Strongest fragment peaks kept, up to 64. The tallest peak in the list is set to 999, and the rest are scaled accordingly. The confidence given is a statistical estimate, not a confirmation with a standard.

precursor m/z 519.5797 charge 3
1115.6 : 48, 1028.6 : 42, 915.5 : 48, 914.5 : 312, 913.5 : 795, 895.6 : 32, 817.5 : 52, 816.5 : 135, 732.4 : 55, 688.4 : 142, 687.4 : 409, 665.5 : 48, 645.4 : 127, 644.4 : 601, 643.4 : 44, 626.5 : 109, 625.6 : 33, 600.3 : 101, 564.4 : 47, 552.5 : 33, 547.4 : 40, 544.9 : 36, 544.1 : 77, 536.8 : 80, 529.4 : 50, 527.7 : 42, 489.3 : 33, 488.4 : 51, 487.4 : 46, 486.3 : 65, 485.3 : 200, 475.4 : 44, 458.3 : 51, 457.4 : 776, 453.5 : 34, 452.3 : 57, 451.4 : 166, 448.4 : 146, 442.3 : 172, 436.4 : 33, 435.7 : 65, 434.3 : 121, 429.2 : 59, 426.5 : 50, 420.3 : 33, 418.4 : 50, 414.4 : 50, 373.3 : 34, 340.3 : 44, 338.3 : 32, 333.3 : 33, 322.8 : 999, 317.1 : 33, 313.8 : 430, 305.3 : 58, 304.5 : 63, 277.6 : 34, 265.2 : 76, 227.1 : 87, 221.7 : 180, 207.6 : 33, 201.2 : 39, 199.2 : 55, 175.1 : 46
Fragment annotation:
ion	m/z
b3²⁺	322.8
y7	913.5
y7²⁺	457.4
b3	644.4
y5	687.4
y7 13C	914.5
y3	485.3
b1²⁺	221.7
b1	442.3
y7-H2O²⁺	448.4
y5 13C	688.4
y6	816.5
b3 13C	645.4
b3-H2O	626.5
y4	600.3
b7²⁺	536.8
b2²⁺	265.2
y3 13C	486.3
y6 13C	817.5
b2	529.4
a1	414.4
y9	1115.6
y1	175.1
y8	1028.6
y2	338.3
Rank 1: (itraq8)-HSDPESDFYR
Confidence: 99%
Calculated monoisotopic mass: 1555.7210 Da
Precursor mass error: -2.4 ppm
Explained intensity: 71%
Bonds covered: 9 of 9
Measured neutral mass: 1555.717 Da

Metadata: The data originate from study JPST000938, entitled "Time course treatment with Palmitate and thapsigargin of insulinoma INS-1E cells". The sample is from Rattus rattus. Sample details: material: INS-1E insulinoma cells; strain: INS-1E. Proteins were cut into peptides with trypsin. Run on LTQ Orbitrap Velos, fragmented with CID. Expect fragment mass errors of up to 0.5 m/z.